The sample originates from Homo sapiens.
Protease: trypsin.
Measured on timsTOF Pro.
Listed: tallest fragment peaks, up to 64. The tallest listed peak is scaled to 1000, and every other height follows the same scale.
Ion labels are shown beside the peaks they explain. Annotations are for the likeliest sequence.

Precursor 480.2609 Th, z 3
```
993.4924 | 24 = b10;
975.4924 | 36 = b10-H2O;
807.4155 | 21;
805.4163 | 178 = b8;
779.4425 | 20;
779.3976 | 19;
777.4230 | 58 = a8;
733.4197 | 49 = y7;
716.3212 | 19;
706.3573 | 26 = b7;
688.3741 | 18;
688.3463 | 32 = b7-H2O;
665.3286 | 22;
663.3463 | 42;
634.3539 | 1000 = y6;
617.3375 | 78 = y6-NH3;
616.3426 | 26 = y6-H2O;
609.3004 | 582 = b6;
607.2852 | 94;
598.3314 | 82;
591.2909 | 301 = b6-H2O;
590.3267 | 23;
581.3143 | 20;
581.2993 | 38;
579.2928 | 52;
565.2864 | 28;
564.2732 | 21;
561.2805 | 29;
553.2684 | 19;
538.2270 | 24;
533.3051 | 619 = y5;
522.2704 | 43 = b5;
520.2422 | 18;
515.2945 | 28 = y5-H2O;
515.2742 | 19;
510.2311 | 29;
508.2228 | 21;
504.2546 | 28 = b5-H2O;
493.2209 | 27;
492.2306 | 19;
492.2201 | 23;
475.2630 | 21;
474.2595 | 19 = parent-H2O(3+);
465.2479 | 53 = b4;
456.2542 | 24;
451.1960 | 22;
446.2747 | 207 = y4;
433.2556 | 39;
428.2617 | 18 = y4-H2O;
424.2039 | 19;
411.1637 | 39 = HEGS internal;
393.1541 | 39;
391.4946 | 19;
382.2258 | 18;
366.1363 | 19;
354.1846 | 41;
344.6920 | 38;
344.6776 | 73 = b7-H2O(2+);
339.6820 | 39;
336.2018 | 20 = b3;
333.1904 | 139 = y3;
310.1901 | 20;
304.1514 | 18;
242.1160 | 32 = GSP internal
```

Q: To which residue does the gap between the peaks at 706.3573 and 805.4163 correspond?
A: For a gap of 99.0590, the match is valine (V), with residue mass 99.0684.

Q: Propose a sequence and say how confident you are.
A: VVHEGSPVTSISAR
Confidence: 99%

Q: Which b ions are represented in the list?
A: b3, b4, b5, b6, b7, b8 and b10.

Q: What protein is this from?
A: WD repeat-containing protein 13 (WDR13, Q9H1Z4), residues 347 to 360.